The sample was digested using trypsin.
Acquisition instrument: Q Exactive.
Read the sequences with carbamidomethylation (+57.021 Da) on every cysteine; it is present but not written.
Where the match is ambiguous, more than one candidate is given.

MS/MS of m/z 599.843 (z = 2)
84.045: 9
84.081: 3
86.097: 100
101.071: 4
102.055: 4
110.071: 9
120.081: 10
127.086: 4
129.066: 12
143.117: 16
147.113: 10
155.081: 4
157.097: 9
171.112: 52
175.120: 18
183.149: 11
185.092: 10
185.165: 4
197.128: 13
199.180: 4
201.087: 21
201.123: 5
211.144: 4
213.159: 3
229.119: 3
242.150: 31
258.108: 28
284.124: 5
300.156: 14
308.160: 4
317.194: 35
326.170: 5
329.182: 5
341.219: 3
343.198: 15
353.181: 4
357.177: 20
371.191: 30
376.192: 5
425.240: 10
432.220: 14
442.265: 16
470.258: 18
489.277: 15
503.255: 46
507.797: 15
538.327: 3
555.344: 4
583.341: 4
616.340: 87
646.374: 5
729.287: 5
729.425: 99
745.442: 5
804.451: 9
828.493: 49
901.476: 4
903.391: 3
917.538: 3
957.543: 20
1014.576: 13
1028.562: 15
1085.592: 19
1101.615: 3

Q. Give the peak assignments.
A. 175.120 y1 +R | 317.194 y3 +AA | 432.220 y4 +D | 503.255 y5 +A | 616.340 y6 +L | 729.425 y7 +I | 828.493 y8 +V | 957.543 y9 +E | 1028.562 y10 +A | 1085.592 y11 +G | 171.112 b2 +LG | 242.150 b3 +A | 371.191 b4 +E | 470.258 b5 +V | 583.341 b6 +I | 300.156 y6-NH3^2 | 353.181 b4-H2O | 143.117 a2 | 343.198 a4 | 442.265 a5 | 101.071 int(GA-CO) | 129.066 int(GA) | 185.165 int(VI-CO) | 201.087 int(AE) | 201.123 int(EV-CO) | 213.159 int(VI) | 229.119 int(EV) | 258.108 int(GAE) | 357.177 int(GAEV) | 84.045 imm E-H2O | 86.097 imm L/I | 102.055 imm E

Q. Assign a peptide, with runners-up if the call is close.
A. LGAEVILADAAR, probability 0.99

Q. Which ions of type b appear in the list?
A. b2, b3, b4, b5 and b6.

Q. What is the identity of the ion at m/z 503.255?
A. m/z 503.255 is labelled y5, which refers to the last 5 residues (ADAAR), charge 1+.

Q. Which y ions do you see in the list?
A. y1, y3, y4, y5, y6, y7, y8, y9, y10 and y11.

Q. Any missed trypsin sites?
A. The peptide contains none.